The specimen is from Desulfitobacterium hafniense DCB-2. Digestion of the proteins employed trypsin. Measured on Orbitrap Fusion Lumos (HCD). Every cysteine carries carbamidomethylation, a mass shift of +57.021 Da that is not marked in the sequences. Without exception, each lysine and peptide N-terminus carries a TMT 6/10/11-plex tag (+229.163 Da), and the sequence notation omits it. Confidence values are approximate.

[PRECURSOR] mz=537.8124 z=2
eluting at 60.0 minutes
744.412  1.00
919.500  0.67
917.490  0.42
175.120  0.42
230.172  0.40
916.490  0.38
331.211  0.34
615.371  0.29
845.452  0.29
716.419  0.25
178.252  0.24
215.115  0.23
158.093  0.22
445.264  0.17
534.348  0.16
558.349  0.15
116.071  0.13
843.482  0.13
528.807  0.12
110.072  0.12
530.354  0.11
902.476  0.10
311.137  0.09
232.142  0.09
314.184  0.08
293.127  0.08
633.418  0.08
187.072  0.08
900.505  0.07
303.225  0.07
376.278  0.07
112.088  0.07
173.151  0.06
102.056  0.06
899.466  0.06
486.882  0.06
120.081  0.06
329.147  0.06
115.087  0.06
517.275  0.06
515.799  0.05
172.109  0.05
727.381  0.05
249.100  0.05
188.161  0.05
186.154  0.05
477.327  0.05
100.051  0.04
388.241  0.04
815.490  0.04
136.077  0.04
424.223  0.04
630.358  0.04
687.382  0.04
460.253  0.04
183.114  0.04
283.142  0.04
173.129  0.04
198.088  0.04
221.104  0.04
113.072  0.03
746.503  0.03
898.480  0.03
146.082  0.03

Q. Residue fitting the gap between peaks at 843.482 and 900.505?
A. Gap: 57.023 | Match: glycine (G) | Residue mass: 57.021

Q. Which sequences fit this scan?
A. TGGLGEVGR
Assignment confidence: 99%

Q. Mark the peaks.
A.
175.120	y1
232.142	y2
331.211	y3
460.253	y4
517.275	y5
630.358	y6
687.382	y7
388.241	b2
445.264	b3
558.349	b4
615.371	b5
744.412	b6
843.482	b7
900.505	b8
158.093	y1-17
215.115	y2-17
314.184	y3-17
727.381	y8-17
303.225	a1
530.354	a4
716.419	a6
815.490	a7
528.807	prec-18^2
187.072	int GE
102.056	immonium E
112.088	immonium R-17
230.172	intact tag

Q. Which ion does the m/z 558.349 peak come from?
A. The signal at m/z 558.349 is annotated b4: the first 4 residues (TGGL), charge 1+.

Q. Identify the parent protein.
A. Glycogen synthase (glgA, B8G1G3), residues 16 to 24.

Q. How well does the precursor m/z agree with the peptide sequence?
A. The deviation from the calculated m/z of 537.8089 is +6.5 ppm.

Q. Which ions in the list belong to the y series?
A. y1, y2, y3, y4, y5, y6 and y7.